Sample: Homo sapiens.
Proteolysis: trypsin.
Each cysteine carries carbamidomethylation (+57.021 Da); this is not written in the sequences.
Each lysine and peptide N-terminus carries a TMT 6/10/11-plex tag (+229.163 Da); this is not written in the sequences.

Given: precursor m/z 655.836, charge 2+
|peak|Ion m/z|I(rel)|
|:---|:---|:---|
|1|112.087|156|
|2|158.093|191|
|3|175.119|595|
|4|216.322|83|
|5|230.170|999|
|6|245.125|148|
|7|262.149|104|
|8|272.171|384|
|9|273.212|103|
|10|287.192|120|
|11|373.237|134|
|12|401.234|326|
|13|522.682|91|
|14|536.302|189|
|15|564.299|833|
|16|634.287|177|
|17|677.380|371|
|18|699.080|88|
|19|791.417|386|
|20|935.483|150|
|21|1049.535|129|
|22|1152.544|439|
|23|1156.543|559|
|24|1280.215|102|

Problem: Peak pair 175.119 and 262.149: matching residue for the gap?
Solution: Gap of 87.030 observed, consistent with residue mass 87.032 for serine (S).

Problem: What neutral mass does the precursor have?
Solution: Applying (m/z − 1.00728) × 2 yields 1309.657 Da.

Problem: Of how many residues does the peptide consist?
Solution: 10 amino acid residues.

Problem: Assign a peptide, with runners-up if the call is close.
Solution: GNYLNSGNSR [confident]

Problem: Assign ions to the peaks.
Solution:
- whole tag, 230.170
- b3+, 564.299
- y1+, 175.119
- b5+, 791.417
- b4+, 677.380
- b2+, 401.234
- y1-NH3+, 158.093
- a3+, 536.302
- y6+, 634.287
- imm(R-NH3), 112.087
- b7+, 935.483
- y2-NH3+, 245.125
- a2+, 373.237
- b8+, 1049.535
- b1+, 287.192
- y2+, 262.149

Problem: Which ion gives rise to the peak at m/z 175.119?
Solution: The peak at m/z 175.119 is the ion y1+, which here means the last residue (R), charge 1+.